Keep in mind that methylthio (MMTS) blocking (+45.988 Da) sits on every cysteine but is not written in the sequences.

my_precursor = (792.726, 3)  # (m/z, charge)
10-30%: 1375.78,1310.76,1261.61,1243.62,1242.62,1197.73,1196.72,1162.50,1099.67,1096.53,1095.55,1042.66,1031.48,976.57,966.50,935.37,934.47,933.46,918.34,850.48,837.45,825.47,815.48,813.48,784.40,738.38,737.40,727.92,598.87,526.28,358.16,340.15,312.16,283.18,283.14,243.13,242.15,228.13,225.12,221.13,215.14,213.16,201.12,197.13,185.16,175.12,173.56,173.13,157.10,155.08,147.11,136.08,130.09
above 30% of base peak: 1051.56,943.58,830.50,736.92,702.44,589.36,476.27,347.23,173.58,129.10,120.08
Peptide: ELDLSNNCMGGPGVLQLLESLK (very strong, 99%)
Modified residues: only the fixed ones
Share of listed intensity explained: 42%
Bonds covered: 14 of 21
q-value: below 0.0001
Residues whose order the peaks leave open: E1-L2, L4-C8, S20-L21
Fragment matches: y8 = 943.58 | y7 = 830.50 | y6 = 702.44 | y5 = 589.36 | y1-H2O = 129.10 | y3 = 347.23 | y4 = 476.27 | y11^2 = 598.87 | y1 = 147.11 | a2 = 215.14 | y7-NH3 = 813.48 | y13 = 1310.76 | y10 = 1099.67 | y11 iso1 = 1197.73 | y11 = 1196.72 | b3-H2O = 340.15 | b3 = 358.16 | b2-H2O = 225.12 | b2 = 243.13 | b8 = 935.37 | y1-NH3 = 130.09 | y9 = 1042.66 | b8-NH3 = 918.34

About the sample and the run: Sample species: Mus musculus. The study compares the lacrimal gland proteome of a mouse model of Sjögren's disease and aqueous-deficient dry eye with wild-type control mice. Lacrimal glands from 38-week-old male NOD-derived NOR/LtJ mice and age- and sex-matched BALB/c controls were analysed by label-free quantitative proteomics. Sample details: material: lacrimal gland; strain: BALB/c; health: healthy control; time: 38 weeks of age; extract: urea lysate, S-Trap tryptic digest. Peptides were produced with trypsin as the protease. Instrument used: Orbitrap Fusion ETD. Fragmentation used: HCD.